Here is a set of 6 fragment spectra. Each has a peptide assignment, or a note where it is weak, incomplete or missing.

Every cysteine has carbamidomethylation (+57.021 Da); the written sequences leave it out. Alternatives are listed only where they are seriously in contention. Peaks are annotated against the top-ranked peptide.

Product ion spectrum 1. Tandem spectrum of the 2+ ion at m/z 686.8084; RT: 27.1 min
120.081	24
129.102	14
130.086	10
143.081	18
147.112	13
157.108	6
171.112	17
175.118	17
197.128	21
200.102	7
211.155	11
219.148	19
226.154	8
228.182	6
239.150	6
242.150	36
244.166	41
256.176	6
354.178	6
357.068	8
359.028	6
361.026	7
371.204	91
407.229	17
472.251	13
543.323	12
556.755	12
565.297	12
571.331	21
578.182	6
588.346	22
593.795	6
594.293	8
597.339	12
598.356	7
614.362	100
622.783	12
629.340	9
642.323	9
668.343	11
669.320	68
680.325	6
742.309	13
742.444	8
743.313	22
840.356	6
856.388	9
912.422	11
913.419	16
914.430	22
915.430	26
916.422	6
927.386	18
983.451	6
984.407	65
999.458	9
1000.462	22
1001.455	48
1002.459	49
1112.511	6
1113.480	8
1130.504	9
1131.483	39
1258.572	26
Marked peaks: [(147.112, "y1"), (244.166, "y2"), (407.229, "y3"), (565.297, "y5"), (680.325, "y6"), (840.356, "y7"), (927.386, "y8"), (984.407, "y9"), (1131.483, "y10"), (143.081, "b2"), (242.150, "b3"), (129.102, "y1-H2O"), (130.086, "y1-NH3"), (226.154, "y2-H2O"), (1113.480, "y10-H2O"), (371.204, "b4-H2O"), (120.081, "F immonium")]
ID: AAVFGSCDSAYPK
Match confidence: 0.90
Mods: only the fixed ones; Neutral mass: 1371.602 Da; Order not shown by the fragments: S9-A10

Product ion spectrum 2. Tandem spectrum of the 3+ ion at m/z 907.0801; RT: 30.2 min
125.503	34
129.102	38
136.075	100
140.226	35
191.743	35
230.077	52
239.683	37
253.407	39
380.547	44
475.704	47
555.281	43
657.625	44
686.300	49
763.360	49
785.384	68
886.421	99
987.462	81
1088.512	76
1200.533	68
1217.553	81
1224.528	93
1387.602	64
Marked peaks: [(555.281, "y5"), (886.421, "y8"), (987.462, "y9"), (1088.512, "y10"), (1217.553, "y11"), (230.077, "b2"), (1224.528, "b12"), (1387.602, "b13"), (129.102, "y1-H2O"), (1200.533, "y11-NH3"), (136.075, "Y immonium")]
ID: DNATAAVHNNTDYIETTTTEYSSAK with an M+2 precursor
Match confidence: 0.90
Mods: none; Neutral mass: 2718.218 Da (M+2 peak); Order not shown by the fragments: D1-N2, A3-D12, T18-E20, Y21-K25

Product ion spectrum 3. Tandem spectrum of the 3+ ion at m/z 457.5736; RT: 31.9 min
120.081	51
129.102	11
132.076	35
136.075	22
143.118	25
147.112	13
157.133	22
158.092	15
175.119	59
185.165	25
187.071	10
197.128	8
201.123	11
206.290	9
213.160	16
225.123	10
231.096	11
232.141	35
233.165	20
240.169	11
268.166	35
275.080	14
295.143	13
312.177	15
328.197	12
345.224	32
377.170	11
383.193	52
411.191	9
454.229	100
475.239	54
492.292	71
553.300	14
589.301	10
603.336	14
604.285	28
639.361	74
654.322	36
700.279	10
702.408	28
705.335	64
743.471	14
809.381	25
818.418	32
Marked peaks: [(175.119, "y1"), (312.177, "y2"), (475.239, "y3"), (604.285, "y4"), (705.335, "y5"), (818.418, "y6"), (268.166, "b2"), (383.193, "b3"), (454.229, "b4"), (553.300, "b5"), (158.092, "y1-NH3"), (240.169, "a2"), (185.165, "int VL-CO"), (187.071, "int DA"), (213.160, "int VL"), (231.096, "int TE"), (136.075, "Y immonium")]
ID: [Delta:H(2)C(2)]-IQDAVLTEYHR
Match confidence: 0.90
Mods: an acetaldehyde adduct on the N-terminus; Neutral mass: 1369.699 Da; Order not shown by the fragments: I1-Q2

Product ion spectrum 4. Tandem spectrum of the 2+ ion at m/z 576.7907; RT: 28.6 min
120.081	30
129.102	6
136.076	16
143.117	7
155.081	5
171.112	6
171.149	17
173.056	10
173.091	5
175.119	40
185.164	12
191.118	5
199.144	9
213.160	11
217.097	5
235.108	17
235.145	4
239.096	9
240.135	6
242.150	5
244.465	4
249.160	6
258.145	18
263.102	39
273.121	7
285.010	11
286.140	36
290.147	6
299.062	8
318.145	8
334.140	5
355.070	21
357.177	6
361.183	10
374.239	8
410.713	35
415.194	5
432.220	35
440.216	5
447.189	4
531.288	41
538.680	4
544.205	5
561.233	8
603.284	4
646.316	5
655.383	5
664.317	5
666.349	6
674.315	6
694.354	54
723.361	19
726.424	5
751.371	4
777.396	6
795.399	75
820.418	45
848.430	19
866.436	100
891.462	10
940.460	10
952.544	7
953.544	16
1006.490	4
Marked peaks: [(175.119, "y1"), (290.147, "y2"), (361.183, "y3"), (432.220, "y4"), (531.288, "y5"), (694.354, "y6"), (795.399, "y7"), (866.436, "y8"), (173.056, "b2"), (286.140, "b3"), (357.177, "b4"), (273.121, "y2-NH3"), (415.194, "y4-NH3"), (777.396, "y7-H2O"), (848.430, "y8-H2O"), (440.216, "b5-H2O"), (258.145, "a3"), (143.117, "int GI-CO"), (155.081, "int AT-H2O"), (171.112, "int GI"), (173.091, "int AT"), (242.150, "int GIA"), (136.076, "Y immonium")]
ID: DGIATYVAADR with an M+1 precursor
Match confidence: 0.99
Mods: none; Neutral mass: 1151.567 Da (M+1 peak); Order not shown by the fragments: D1-G2

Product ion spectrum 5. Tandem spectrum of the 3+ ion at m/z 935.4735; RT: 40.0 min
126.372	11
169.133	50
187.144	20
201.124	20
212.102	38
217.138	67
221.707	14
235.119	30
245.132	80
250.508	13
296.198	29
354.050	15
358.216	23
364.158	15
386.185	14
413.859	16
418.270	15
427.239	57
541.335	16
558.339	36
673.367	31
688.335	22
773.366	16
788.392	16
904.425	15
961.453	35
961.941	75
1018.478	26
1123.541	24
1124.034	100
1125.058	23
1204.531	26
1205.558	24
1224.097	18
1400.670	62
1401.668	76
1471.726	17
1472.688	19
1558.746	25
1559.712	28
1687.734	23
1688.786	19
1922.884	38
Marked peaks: [(673.367, "y6"), (788.392, "y7"), (1018.478, "y9"), (1204.531, "y11"), (1400.670, "y13"), (1471.726, "y14"), (1558.746, "y15"), (961.453, "y18^2"), (245.132, "b2"), (358.216, "b3"), (558.339, "b5"), (1123.541, "b21^2"), (386.185, "y7-NH3^2"), (904.425, "y17-NH3^2"), (427.239, "b4-H2O"), (217.138, "a2"), (201.124, "int LS"), (212.102, "int PN"), (235.119, "int PH"), (1124.034, "b21^2+i"), (1401.668, "y13+i")]
ID: LMLSIPNIPHESAPVGETEDDNVVAR with an M+1 precursor
Match confidence: 0.75
Lower-ranked matches: LMLSIPN[Deamidated]IPHESAPVGETEDDNVVAR (0.15)
Neutral mass: 2803.399 Da (M+1 peak)

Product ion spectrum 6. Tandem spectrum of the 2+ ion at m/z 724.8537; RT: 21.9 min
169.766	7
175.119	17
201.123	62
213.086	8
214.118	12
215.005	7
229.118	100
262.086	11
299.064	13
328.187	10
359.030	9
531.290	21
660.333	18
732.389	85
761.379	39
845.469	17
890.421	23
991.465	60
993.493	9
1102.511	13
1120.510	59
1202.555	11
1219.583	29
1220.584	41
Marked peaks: [(175.119, "y1"), (531.290, "y4"), (660.333, "y5"), (761.379, "y6"), (890.421, "y7"), (991.465, "y8"), (1120.510, "y9"), (1219.583, "y10"), (229.118, "b2"), (328.187, "b3"), (1102.511, "y9-H2O"), (1202.555, "y10-NH3"), (201.123, "a2"), (1220.584, "y10+i")]
ID: VEVETETEEQVR with an M+1 precursor
Match confidence: 0.99
Mods: none; Neutral mass: 1447.693 Da (M+1 peak); Order not shown by the fragments: V1-E2, E9-V11

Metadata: The peptides result from digestion with trypsin. Instrument: Q Exactive HF, HCD.